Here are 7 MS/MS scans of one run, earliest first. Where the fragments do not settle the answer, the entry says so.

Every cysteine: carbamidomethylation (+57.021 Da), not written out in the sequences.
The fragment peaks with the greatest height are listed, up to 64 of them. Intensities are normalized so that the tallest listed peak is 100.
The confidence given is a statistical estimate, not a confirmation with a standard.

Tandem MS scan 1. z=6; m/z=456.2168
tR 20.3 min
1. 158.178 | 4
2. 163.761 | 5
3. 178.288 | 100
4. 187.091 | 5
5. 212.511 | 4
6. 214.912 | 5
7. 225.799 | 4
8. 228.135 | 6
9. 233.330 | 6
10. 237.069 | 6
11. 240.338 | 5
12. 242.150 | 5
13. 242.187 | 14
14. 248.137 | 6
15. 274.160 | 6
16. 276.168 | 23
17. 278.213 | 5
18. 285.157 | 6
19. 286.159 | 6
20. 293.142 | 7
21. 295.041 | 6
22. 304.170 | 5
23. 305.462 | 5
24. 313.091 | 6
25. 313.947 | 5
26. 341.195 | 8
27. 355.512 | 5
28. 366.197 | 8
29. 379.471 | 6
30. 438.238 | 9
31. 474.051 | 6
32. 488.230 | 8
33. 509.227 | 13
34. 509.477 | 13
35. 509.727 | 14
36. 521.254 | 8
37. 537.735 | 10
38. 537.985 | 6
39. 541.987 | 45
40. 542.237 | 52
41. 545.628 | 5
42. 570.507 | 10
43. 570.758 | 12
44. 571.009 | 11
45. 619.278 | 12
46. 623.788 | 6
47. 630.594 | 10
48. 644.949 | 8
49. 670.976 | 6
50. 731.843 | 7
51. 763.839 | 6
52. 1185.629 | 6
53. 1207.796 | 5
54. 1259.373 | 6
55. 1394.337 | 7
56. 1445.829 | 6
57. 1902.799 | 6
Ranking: {"AGLNVLM[+15.9949]TDAHMPPHQHGSHHGDTR": "30%", "AGLNVLMTDAHM[+15.9949]PPHQHGSHHGDTR": "30%", "none of these": "40%"}
Positional isomers that this scan does not fully resolve.
Peak identities (top candidate):
1. 158.178 | 4 (?)
2. 163.761 | 5 (?)
3. 178.288 | 100 (?)
4. 187.091 | 5 (?)
5. 212.511 | 4 (?)
6. 214.912 | 5 (?)
7. 225.799 | 4 (?)
8. 228.135 | 6 (?)
9. 233.330 | 6 (?)
10. 237.069 | 6 (?)
11. 240.338 | 5 (?)
12. 242.150 | 5 (b3)
13. 242.187 | 14 (?)
14. 248.137 | 6 (?)
15. 274.160 | 6 (?)
16. 276.168 | 23 (y2)
17. 278.213 | 5 (?)
18. 285.157 | 6 (?)
19. 286.159 | 6 (?)
20. 293.142 | 7 (y5 2+)
21. 295.041 | 6 (?)
22. 304.170 | 5 (?)
23. 305.462 | 5 (?)
24. 313.091 | 6 (?)
25. 313.947 | 5 (?)
26. 341.195 | 8 (?)
27. 355.512 | 5 (?)
28. 366.197 | 8 (?)
29. 379.471 | 6 (?)
30. 438.238 | 9 (b5-NH3)
31. 474.051 | 6 (?)
32. 488.230 | 8 (y13 3+)
33. 509.227 | 13 (?)
34. 509.477 | 13 (?)
35. 509.727 | 14 (?)
36. 521.254 | 8 (?)
37. 537.735 | 10 (?)
38. 537.985 | 6 (?)
39. 541.987 | 45 (?)
40. 542.237 | 52 (?)
41. 545.628 | 5 (?)
42. 570.507 | 10 (?)
43. 570.758 | 12 (?)
44. 571.009 | 11 (?)
45. 619.278 | 12 (?)
46. 623.788 | 6 (?)
47. 630.594 | 10 (?)
48. 644.949 | 8 (?)
49. 670.976 | 6 (b19 3+)
50. 731.843 | 7 (y13 2+)
51. 763.839 | 6 (?)
52. 1185.629 | 6 (?)
53. 1207.796 | 5 (?)
54. 1259.373 | 6 (?)
55. 1394.337 | 7 (?)
56. 1445.829 | 6 (?)
57. 1902.799 | 6 (?)

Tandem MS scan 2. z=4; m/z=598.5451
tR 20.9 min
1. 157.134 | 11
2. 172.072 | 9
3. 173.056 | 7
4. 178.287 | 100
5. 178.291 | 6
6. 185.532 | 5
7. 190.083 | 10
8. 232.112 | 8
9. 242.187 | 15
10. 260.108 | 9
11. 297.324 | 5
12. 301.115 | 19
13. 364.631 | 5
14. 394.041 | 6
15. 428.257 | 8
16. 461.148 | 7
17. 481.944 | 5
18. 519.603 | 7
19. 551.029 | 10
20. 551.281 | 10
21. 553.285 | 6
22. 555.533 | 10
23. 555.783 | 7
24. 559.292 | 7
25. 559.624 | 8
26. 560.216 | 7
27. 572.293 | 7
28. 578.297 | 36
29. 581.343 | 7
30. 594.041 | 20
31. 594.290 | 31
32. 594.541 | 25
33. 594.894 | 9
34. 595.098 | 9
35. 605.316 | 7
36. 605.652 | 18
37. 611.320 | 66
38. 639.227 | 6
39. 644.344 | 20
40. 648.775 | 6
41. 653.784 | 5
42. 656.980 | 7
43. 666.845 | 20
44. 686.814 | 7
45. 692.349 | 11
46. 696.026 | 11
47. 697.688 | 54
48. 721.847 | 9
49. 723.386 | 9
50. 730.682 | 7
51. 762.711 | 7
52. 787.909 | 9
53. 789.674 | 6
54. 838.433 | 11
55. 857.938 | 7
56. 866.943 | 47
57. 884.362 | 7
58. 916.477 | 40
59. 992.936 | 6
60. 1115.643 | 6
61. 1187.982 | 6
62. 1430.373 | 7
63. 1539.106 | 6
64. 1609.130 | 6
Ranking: {"DGQCVVGTELNATHHRPVSEGK": "90%"}
Mods: only the fixed ones | Calculated monoisotopic mass: 2390.1397 Da | Residues the ladder does not order: D1-G2, N11-K22
Peak identities:
1. 157.134 | 11 (?)
2. 172.072 | 9 (?)
3. 173.056 | 7 (b2)
4. 178.287 | 100 (?)
5. 178.291 | 6 (?)
6. 185.532 | 5 (?)
7. 190.083 | 10 (?)
8. 232.112 | 8 (int CV-CO)
9. 242.187 | 15 (?)
10. 260.108 | 9 (int CV)
11. 297.324 | 5 (?)
12. 301.115 | 19 (b3)
13. 364.631 | 5 (?)
14. 394.041 | 6 (?)
15. 428.257 | 8 (?)
16. 461.148 | 7 (b4)
17. 481.944 | 5 (?)
18. 519.603 | 7 (?)
19. 551.029 | 10 (?)
20. 551.281 | 10 (?)
21. 553.285 | 6 (?)
22. 555.533 | 10 (y20 4+)
23. 555.783 | 7 (y20 4+ 13C)
24. 559.292 | 7 (y15 3+)
25. 559.624 | 8 (y15 3+ 13C)
26. 560.216 | 7 (b5)
27. 572.293 | 7 (?)
28. 578.297 | 36 (y16 3+)
29. 581.343 | 7 (?)
30. 594.041 | 20 (precursor-H2O 4+)
31. 594.290 | 31 (precursor-NH3 4+)
32. 594.541 | 25 (precursor-NH3 4+ 13C)
33. 594.894 | 9 (?)
34. 595.098 | 9 (?)
35. 605.316 | 7 (?)
36. 605.652 | 18 (?)
37. 611.320 | 66 (y17 3+)
38. 639.227 | 6 (?)
39. 644.344 | 20 (y18 3+)
40. 648.775 | 6 (?)
41. 653.784 | 5 (?)
42. 656.980 | 7 (?)
43. 666.845 | 20 (y12 2+)
44. 686.814 | 7 (?)
45. 692.349 | 11 (?)
46. 696.026 | 11 (?)
47. 697.688 | 54 (y19 3+)
48. 721.847 | 9 (?)
49. 723.386 | 9 (y13 2+)
50. 730.682 | 7 (?)
51. 762.711 | 7 (?)
52. 787.909 | 9 (y14 2+)
53. 789.674 | 6 (?)
54. 838.433 | 11 (y15 2+)
55. 857.938 | 7 (y16-H2O 2+)
56. 866.943 | 47 (y16 2+)
57. 884.362 | 7 (?)
58. 916.477 | 40 (y17 2+)
59. 992.936 | 6 (?)
60. 1115.643 | 6 (?)
61. 1187.982 | 6 (?)
62. 1430.373 | 7 (?)
63. 1539.106 | 6 (?)
64. 1609.130 | 6 (?)

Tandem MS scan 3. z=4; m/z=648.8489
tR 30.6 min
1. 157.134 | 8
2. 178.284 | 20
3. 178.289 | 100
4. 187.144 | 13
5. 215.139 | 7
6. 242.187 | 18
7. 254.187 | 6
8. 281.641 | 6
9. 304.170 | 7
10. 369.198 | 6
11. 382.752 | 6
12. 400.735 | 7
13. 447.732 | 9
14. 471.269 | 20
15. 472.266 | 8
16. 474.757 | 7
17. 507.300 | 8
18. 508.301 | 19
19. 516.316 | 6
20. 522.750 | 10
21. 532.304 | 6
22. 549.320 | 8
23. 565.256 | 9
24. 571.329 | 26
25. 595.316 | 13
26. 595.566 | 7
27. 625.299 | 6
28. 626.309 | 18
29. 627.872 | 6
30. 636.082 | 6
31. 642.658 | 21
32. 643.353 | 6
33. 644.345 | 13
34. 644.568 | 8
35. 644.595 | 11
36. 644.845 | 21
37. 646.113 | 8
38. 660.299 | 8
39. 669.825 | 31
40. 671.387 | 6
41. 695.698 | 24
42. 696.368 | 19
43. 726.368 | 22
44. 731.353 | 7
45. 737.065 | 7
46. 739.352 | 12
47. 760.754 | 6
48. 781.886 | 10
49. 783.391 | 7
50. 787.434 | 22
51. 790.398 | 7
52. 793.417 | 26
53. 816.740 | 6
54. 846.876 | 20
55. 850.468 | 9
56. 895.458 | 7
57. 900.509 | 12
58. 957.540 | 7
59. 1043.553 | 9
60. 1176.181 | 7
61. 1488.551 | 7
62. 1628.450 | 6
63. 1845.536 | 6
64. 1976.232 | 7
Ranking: {"TLHRPPPTLQLSDLETGQHPAQR": "90%"}
Mods: none | Calculated monoisotopic mass: 2591.3568 Da | Residues the ladder does not order: T1-L2, H3-R4, P5-T8, D13-E15, G17-H19, P20-R23
Peak identities:
1. 157.134 | 8 (?)
2. 178.284 | 20 (?)
3. 178.289 | 100 (?)
4. 187.144 | 13 (a2)
5. 215.139 | 7 (b2)
6. 242.187 | 18 (?)
7. 254.187 | 6 (?)
8. 281.641 | 6 (?)
9. 304.170 | 7 (?)
10. 369.198 | 6 (?)
11. 382.752 | 6 (?)
12. 400.735 | 7 (?)
13. 447.732 | 9 (y8 2+)
14. 471.269 | 20 (y4)
15. 472.266 | 8 (?)
16. 474.757 | 7 (?)
17. 507.300 | 8 (b9 2+)
18. 508.301 | 19 (b4)
19. 516.316 | 6 (?)
20. 522.750 | 10 (?)
21. 532.304 | 6 (?)
22. 549.320 | 8 (?)
23. 565.256 | 9 (?)
24. 571.329 | 26 (b10 2+)
25. 595.316 | 13 (y21 4+)
26. 595.566 | 7 (y21 4+ 13C)
27. 625.299 | 6 (?)
28. 626.309 | 18 (y11 2+)
29. 627.872 | 6 (b11 2+)
30. 636.082 | 6 (?)
31. 642.658 | 21 (?)
32. 643.353 | 6 (?)
33. 644.345 | 13 (precursor-H2O 4+)
34. 644.568 | 8 (?)
35. 644.595 | 11 (precursor-NH3 4+)
36. 644.845 | 21 (precursor-NH3 4+ 13C)
37. 646.113 | 8 (?)
38. 660.299 | 8 (?)
39. 669.825 | 31 (y12 2+)
40. 671.387 | 6 (b12 2+)
41. 695.698 | 24 (y19 3+)
42. 696.368 | 19 (?)
43. 726.368 | 22 (y13 2+)
44. 731.353 | 7 (?)
45. 737.065 | 7 (?)
46. 739.352 | 12 (?)
47. 760.754 | 6 (?)
48. 781.886 | 10 (y14-NH3 2+)
49. 783.391 | 7 (?)
50. 787.434 | 22 (?)
51. 790.398 | 7 (y14 2+)
52. 793.417 | 26 (y7)
53. 816.740 | 6 (?)
54. 846.876 | 20 (?)
55. 850.468 | 9 (?)
56. 895.458 | 7 (?)
57. 900.509 | 12 (b8)
58. 957.540 | 7 (?)
59. 1043.553 | 9 (?)
60. 1176.181 | 7 (?)
61. 1488.551 | 7 (?)
62. 1628.450 | 6 (?)
63. 1845.536 | 6 (?)
64. 1976.232 | 7 (?)

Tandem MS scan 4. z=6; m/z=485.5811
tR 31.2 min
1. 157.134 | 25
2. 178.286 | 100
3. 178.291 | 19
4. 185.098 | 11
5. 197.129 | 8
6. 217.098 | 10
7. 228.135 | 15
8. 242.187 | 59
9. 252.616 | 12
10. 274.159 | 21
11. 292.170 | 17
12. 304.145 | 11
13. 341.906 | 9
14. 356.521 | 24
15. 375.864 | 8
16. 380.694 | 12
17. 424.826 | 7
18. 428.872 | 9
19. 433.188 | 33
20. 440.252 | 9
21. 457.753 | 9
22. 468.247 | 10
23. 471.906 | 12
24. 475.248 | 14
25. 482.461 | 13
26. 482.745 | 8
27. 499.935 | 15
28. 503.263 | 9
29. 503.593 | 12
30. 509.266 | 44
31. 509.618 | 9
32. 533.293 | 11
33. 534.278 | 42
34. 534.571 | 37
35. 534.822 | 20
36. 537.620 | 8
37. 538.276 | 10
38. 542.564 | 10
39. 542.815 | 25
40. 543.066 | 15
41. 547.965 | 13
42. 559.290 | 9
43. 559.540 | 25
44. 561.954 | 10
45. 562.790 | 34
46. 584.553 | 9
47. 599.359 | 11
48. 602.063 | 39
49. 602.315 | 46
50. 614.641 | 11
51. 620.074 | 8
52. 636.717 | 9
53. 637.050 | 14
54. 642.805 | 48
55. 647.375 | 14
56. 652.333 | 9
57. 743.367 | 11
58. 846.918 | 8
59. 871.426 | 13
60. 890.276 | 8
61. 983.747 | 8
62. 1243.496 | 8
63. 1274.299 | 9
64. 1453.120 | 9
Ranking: {"RM[+15.9949]EAAGKPTDKPNLVCGPVQICWHK": "90%"}
Mods: oxidation on M2 | Calculated monoisotopic mass: 2907.4306 Da | Residues the ladder does not order: R1-M2, A5-K7, P8-L14, P18-V19, I21-K25
Peak identities:
1. 157.134 | 25 (?)
2. 178.286 | 100 (?)
3. 178.291 | 19 (?)
4. 185.098 | 11 (?)
5. 197.129 | 8 (?)
6. 217.098 | 10 (b3 2+)
7. 228.135 | 15 (?)
8. 242.187 | 59 (?)
9. 252.616 | 12 (b4 2+)
10. 274.159 | 21 (?)
11. 292.170 | 17 (?)
12. 304.145 | 11 (b2)
13. 341.906 | 9 (?)
14. 356.521 | 24 (y8 3+)
15. 375.864 | 8 (?)
16. 380.694 | 12 (b7 2+)
17. 424.826 | 7 (?)
18. 428.872 | 9 (y10 3+)
19. 433.188 | 33 (b3)
20. 440.252 | 9 (?)
21. 457.753 | 9 (?)
22. 468.247 | 10 (?)
23. 471.906 | 12 (?)
24. 475.248 | 14 (?)
25. 482.461 | 13 (?)
26. 482.745 | 8 (precursor-NH3 6+)
27. 499.935 | 15 (?)
28. 503.263 | 9 (?)
29. 503.593 | 12 (?)
30. 509.266 | 44 (b14 3+)
31. 509.618 | 9 (?)
32. 533.293 | 11 (?)
33. 534.278 | 42 (y8 2+)
34. 534.571 | 37 (?)
35. 534.822 | 20 (?)
36. 537.620 | 8 (?)
37. 538.276 | 10 (?)
38. 542.564 | 10 (?)
39. 542.815 | 25 (?)
40. 543.066 | 15 (?)
41. 547.965 | 13 (?)
42. 559.290 | 9 (?)
43. 559.540 | 25 (?)
44. 561.954 | 10 (?)
45. 562.790 | 34 (y9 2+)
46. 584.553 | 9 (?)
47. 599.359 | 11 (?)
48. 602.063 | 39 (?)
49. 602.315 | 46 (?)
50. 614.641 | 11 (b17 3+)
51. 620.074 | 8 (?)
52. 636.717 | 9 (?)
53. 637.050 | 14 (?)
54. 642.805 | 48 (y10 2+)
55. 647.375 | 14 (?)
56. 652.333 | 9 (?)
57. 743.367 | 11 (y5)
58. 846.918 | 8 (?)
59. 871.426 | 13 (y6)
60. 890.276 | 8 (?)
61. 983.747 | 8 (?)
62. 1243.496 | 8 (?)
63. 1274.299 | 9 (?)
64. 1453.120 | 9 (?)

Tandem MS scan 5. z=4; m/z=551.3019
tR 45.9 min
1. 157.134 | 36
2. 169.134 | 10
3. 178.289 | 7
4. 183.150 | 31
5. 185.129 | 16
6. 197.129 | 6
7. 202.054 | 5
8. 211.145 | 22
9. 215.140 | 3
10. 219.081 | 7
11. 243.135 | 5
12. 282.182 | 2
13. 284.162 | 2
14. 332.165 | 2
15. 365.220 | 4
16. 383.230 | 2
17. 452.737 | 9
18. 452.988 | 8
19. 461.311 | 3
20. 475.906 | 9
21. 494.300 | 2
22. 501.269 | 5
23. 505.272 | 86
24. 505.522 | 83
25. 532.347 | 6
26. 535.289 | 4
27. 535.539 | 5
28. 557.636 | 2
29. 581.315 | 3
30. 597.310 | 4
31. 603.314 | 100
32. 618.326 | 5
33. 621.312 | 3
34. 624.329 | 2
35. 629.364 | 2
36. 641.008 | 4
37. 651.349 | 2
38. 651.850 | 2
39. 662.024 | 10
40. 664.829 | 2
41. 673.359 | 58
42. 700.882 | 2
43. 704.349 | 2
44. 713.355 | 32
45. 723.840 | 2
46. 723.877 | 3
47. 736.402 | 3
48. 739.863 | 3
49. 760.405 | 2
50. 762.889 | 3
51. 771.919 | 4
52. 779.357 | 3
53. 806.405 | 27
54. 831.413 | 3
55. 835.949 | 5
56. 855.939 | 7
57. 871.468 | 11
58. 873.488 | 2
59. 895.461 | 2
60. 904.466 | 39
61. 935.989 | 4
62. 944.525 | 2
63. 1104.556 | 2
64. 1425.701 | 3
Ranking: {"ALPLPVSVPSHCALMKPAADK": "99%"}
Mods: only the fixed ones | Calculated monoisotopic mass: 2201.1701 Da | Residues the ladder does not order: A1-L2, P17-K21
Peak identities:
1. 157.134 | 36 (a2)
2. 169.134 | 10 (int PV-CO)
3. 178.289 | 7 (?)
4. 183.150 | 31 (int LP-CO)
5. 185.129 | 16 (b2)
6. 197.129 | 6 (int PV)
7. 202.054 | 5 (?)
8. 211.145 | 22 (int LP)
9. 215.140 | 3 (?)
10. 219.081 | 7 (?)
11. 243.135 | 5 (?)
12. 282.182 | 2 (b3)
13. 284.162 | 2 (int PVS)
14. 332.165 | 2 (?)
15. 365.220 | 4 (?)
16. 383.230 | 2 (int PVSV)
17. 452.737 | 9 (?)
18. 452.988 | 8 (?)
19. 461.311 | 3 (?)
20. 475.906 | 9 (y13 3+)
21. 494.300 | 2 (int PLPVS)
22. 501.269 | 5 (y5)
23. 505.272 | 86 (y19 4+)
24. 505.522 | 83 (y19 4+ 13C)
25. 532.347 | 6 (?)
26. 535.289 | 4 (?)
27. 535.539 | 5 (?)
28. 557.636 | 2 (?)
29. 581.315 | 3 (?)
30. 597.310 | 4 (?)
31. 603.314 | 100 (y17 3+)
32. 618.326 | 5 (?)
33. 621.312 | 3 (y11 2+)
34. 624.329 | 2 (?)
35. 629.364 | 2 (y6)
36. 641.008 | 4 (y18 3+)
37. 651.349 | 2 (?)
38. 651.850 | 2 (?)
39. 662.024 | 10 (?)
40. 664.829 | 2 (y12 2+)
41. 673.359 | 58 (y19 3+)
42. 700.882 | 2 (?)
43. 704.349 | 2 (y13-H2O 2+)
44. 713.355 | 32 (y13 2+)
45. 723.840 | 2 (?)
46. 723.877 | 3 (?)
47. 736.402 | 3 (?)
48. 739.863 | 3 (?)
49. 760.405 | 2 (y7)
50. 762.889 | 3 (y14 2+)
51. 771.919 | 4 (?)
52. 779.357 | 3 (?)
53. 806.405 | 27 (y15 2+)
54. 831.413 | 3 (?)
55. 835.949 | 5 (?)
56. 855.939 | 7 (y16 2+)
57. 871.468 | 11 (?)
58. 873.488 | 2 (y8)
59. 895.461 | 2 (y17-H2O 2+)
60. 904.466 | 39 (y17 2+)
61. 935.989 | 4 (?)
62. 944.525 | 2 (y9)
63. 1104.556 | 2 (y10)
64. 1425.701 | 3 (y13)

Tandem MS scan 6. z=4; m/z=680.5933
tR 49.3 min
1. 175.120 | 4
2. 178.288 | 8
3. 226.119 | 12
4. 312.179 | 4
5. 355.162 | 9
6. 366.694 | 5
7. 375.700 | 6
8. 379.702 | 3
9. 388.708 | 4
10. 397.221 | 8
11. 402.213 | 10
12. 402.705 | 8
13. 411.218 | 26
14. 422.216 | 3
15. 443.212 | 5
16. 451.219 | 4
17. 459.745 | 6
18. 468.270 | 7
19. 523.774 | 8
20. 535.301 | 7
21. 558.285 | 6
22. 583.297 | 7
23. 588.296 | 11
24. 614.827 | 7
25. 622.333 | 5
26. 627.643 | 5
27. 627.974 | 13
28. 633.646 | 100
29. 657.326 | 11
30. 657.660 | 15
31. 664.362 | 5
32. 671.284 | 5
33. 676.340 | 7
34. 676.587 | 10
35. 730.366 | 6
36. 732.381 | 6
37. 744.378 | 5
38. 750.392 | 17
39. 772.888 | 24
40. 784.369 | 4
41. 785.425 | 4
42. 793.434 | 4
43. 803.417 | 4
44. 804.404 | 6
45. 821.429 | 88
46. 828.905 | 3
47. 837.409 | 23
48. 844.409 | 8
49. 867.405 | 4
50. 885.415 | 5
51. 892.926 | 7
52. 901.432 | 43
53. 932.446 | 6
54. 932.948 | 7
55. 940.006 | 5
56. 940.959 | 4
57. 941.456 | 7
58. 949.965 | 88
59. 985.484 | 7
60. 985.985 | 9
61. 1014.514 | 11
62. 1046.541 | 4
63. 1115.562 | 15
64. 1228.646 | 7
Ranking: {"GIHNLSQAPQEGCVLTIGNFDGVHR": "99%"}
Mods: only the fixed ones | Calculated monoisotopic mass: 2718.3296 Da | Residues the ladder does not order: G1-N4, G22-V23
Peak identities:
1. 175.120 | 4 (y1)
2. 178.288 | 8 (?)
3. 226.119 | 12 (int PQ)
4. 312.179 | 4 (y2)
5. 355.162 | 9 (int PQE)
6. 366.694 | 5 (b7-H2O 2+)
7. 375.700 | 6 (b7 2+)
8. 379.702 | 3 (?)
9. 388.708 | 4 (?)
10. 397.221 | 8 (?)
11. 402.213 | 10 (b8-H2O 2+)
12. 402.705 | 8 (b8-NH3 2+)
13. 411.218 | 26 (b8 2+)
14. 422.216 | 3 (b4)
15. 443.212 | 5 (?)
16. 451.219 | 4 (y8 2+)
17. 459.745 | 6 (b9 2+)
18. 468.270 | 7 (y4)
19. 523.774 | 8 (b10 2+)
20. 535.301 | 7 (b5)
21. 558.285 | 6 (y10 2+)
22. 583.297 | 7 (y5)
23. 588.296 | 11 (b11 2+)
24. 614.827 | 7 (y11 2+)
25. 622.333 | 5 (b6)
26. 627.643 | 5 (?)
27. 627.974 | 13 (?)
28. 633.646 | 100 (y17 3+)
29. 657.326 | 11 (y18 3+)
30. 657.660 | 15 (y18 3+ 13C)
31. 664.362 | 5 (y12 2+)
32. 671.284 | 5 (int PQEGCV)
33. 676.340 | 7 (precursor-NH3 4+)
34. 676.587 | 10 (precursor-NH3 4+ 13C)
35. 730.366 | 6 (y6)
36. 732.381 | 6 (b7-H2O)
37. 744.378 | 5 (y13 2+)
38. 750.392 | 17 (b7)
39. 772.888 | 24 (y14 2+)
40. 784.369 | 4 (?)
41. 785.425 | 4 (?)
42. 793.434 | 4 (a8)
43. 803.417 | 4 (b8-H2O)
44. 804.404 | 6 (b8-NH3)
45. 821.429 | 88 (b8)
46. 828.905 | 3 (?)
47. 837.409 | 23 (y15 2+)
48. 844.409 | 8 (y7)
49. 867.405 | 4 (?)
50. 885.415 | 5 (?)
51. 892.926 | 7 (y16-NH3 2+)
52. 901.432 | 43 (y8)
53. 932.446 | 6 (?)
54. 932.948 | 7 (?)
55. 940.006 | 5 (?)
56. 940.959 | 4 (y17-H2O 2+)
57. 941.456 | 7 (y17-NH3 2+)
58. 949.965 | 88 (y17 2+)
59. 985.484 | 7 (y18 2+)
60. 985.985 | 9 (y18 2+ 13C)
61. 1014.514 | 11 (y9)
62. 1046.541 | 4 (b10)
63. 1115.562 | 15 (y10)
64. 1228.646 | 7 (y11)

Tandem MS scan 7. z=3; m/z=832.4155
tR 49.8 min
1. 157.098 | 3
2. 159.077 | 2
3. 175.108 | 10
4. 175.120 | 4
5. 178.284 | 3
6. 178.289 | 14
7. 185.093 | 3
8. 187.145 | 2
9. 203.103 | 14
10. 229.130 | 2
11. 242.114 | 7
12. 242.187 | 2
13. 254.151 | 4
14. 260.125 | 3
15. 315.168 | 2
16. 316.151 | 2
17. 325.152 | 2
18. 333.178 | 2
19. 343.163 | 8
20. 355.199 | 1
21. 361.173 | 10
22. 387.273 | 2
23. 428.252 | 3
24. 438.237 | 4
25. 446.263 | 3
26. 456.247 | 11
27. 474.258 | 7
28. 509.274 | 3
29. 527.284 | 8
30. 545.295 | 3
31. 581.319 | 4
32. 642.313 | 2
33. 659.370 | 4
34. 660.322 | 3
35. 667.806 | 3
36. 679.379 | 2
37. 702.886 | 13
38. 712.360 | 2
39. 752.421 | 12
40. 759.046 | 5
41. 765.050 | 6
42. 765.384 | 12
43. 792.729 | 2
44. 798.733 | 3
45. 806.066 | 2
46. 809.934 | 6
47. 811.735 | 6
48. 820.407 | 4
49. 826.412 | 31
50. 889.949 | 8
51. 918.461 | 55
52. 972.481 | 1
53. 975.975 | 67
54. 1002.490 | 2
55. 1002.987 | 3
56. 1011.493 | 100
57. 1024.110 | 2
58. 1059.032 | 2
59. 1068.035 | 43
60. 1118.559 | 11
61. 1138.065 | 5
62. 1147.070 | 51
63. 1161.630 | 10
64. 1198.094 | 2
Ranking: {"TTGTLADGCDVSRPGNLTYEIVR": "99%"}
Mods: only the fixed ones | Calculated monoisotopic mass: 2494.2122 Da | Residues the ladder does not order: P14-T18, Y19-E20, I21-V22
Peak identities:
1. 157.098 | 3 (?)
2. 159.077 | 2 (int TG)
3. 175.108 | 10 (a2)
4. 175.120 | 4 (y1)
5. 178.284 | 3 (?)
6. 178.289 | 14 (?)
7. 185.093 | 3 (b2-H2O)
8. 187.145 | 2 (?)
9. 203.103 | 14 (b2)
10. 229.130 | 2 (?)
11. 242.114 | 7 (b3-H2O)
12. 242.187 | 2 (?)
13. 254.151 | 4 (?)
14. 260.125 | 3 (b3)
15. 315.168 | 2 (?)
16. 316.151 | 2 (?)
17. 325.152 | 2 (?)
18. 333.178 | 2 (a4)
19. 343.163 | 8 (b4-H2O)
20. 355.199 | 1 (?)
21. 361.173 | 10 (b4)
22. 387.273 | 2 (y3)
23. 428.252 | 3 (?)
24. 438.237 | 4 (?)
25. 446.263 | 3 (a5)
26. 456.247 | 11 (b5-H2O)
27. 474.258 | 7 (b5)
28. 509.274 | 3 (?)
29. 527.284 | 8 (b6-H2O)
30. 545.295 | 3 (b6)
31. 581.319 | 4 (y10 2+)
32. 642.313 | 2 (b7-H2O)
33. 659.370 | 4 (y11 2+)
34. 660.322 | 3 (b7)
35. 667.806 | 3 (b13 2+)
36. 679.379 | 2 (y5)
37. 702.886 | 13 (y12 2+)
38. 712.360 | 2 (?)
39. 752.421 | 12 (y13 2+)
40. 759.046 | 5 (?)
41. 765.050 | 6 (y21 3+)
42. 765.384 | 12 (y21 3+ 13C)
43. 792.729 | 2 (?)
44. 798.733 | 3 (y22 3+)
45. 806.066 | 2 (?)
46. 809.934 | 6 (y14 2+)
47. 811.735 | 6 (?)
48. 820.407 | 4 (?)
49. 826.412 | 31 (precursor-H2O 3+)
50. 889.949 | 8 (y15 2+)
51. 918.461 | 55 (y16 2+)
52. 972.481 | 1 (?)
53. 975.975 | 67 (y17 2+)
54. 1002.490 | 2 (y18-H2O 2+)
55. 1002.987 | 3 (y18-NH3 2+)
56. 1011.493 | 100 (y18 2+)
57. 1024.110 | 2 (?)
58. 1059.032 | 2 (y19-H2O 2+)
59. 1068.035 | 43 (y19 2+)
60. 1118.559 | 11 (y20 2+)
61. 1138.065 | 5 (y21-H2O 2+)
62. 1147.070 | 51 (y21 2+)
63. 1161.630 | 10 (y10)
64. 1198.094 | 2 (?)

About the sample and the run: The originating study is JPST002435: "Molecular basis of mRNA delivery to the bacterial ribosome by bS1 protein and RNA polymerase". Organism: Escherichia coli. Conditions of this sample: fraction: peptide SEC fraction 8. Digestion protease: trypsin. Acquired on Orbitrap Fusion Lumos with HCD.